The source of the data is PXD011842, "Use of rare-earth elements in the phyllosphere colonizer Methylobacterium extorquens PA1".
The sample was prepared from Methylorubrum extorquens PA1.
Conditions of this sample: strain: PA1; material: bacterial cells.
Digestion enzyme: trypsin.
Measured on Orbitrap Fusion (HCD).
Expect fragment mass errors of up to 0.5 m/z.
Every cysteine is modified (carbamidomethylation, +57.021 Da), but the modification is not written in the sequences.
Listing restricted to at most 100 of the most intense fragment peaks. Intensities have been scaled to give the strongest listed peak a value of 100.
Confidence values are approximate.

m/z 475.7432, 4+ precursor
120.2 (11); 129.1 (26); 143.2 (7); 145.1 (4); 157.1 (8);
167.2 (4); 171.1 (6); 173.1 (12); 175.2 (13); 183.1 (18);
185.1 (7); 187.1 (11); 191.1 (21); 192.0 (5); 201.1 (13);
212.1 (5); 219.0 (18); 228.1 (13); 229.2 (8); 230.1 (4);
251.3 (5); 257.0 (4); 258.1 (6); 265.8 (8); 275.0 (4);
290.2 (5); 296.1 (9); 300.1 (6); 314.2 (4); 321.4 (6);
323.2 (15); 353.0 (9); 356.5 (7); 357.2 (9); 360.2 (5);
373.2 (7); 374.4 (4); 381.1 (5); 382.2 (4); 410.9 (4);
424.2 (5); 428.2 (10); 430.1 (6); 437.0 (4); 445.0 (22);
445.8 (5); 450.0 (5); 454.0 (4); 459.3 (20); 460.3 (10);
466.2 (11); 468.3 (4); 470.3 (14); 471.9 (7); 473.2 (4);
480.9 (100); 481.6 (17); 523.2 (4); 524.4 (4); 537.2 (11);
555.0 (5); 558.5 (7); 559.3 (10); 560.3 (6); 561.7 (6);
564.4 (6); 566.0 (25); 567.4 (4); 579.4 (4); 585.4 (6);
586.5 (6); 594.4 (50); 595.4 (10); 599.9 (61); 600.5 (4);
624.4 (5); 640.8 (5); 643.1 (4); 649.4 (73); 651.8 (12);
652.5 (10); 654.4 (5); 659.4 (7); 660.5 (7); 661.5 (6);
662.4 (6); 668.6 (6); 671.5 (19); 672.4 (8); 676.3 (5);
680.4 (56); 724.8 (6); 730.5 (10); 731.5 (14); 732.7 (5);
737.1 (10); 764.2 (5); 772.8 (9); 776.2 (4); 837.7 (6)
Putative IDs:
1) GAVEALGDGGLAEDDRAKR [0.99]
PTMs: none
Elemental formula: C77H130N26O30
Calculated mass: 1898.9446 Da
Explained intensity: 32%
Bonds covered: 12 of 18
Assigned peaks:
- y1, 175.2
- y5++, 323.2
- y8++, 480.9
- y9++, 537.2
- y10++, 566.0
- y11++, 594.4
- y12++, 651.8
- y13++, 680.4
- y14++, 737.1
- y15++, 772.8
- b2, 129.1
- b3, 228.1
- b5, 428.2
- y1-H2O, 157.1